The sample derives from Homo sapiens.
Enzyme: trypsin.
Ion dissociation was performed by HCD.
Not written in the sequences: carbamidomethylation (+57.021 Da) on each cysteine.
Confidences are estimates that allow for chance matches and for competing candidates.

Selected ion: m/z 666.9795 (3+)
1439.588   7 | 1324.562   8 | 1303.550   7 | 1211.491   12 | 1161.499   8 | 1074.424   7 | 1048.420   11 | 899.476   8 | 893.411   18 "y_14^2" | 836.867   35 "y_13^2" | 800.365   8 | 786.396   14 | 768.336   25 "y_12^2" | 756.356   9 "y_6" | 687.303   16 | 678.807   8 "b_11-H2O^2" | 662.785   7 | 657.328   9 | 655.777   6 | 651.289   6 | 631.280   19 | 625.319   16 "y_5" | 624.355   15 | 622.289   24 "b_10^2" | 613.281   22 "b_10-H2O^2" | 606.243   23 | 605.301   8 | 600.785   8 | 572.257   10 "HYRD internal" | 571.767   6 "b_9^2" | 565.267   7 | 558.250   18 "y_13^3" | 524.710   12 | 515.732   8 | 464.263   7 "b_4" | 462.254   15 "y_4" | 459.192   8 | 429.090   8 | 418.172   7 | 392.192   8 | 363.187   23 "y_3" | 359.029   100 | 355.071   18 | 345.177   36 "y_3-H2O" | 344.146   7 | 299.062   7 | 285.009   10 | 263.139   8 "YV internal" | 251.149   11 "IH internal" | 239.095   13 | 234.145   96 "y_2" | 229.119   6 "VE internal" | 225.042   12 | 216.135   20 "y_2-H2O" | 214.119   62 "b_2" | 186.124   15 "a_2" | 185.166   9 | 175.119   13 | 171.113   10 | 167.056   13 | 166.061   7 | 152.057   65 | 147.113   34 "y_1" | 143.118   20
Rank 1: [Carbamyl]-AVIHYRDDETMYVESK, probability 0.99
PTMs: carbamylation on the N-terminus
Precursor mass error: +0.7 ppm
Share of listed intensity explained: 48%
Protein: Actin-related protein 2/3 complex subunit 2 (ARPC2, O15144)
Organism: Homo sapiens
Measured neutral mass: 1997.917 Da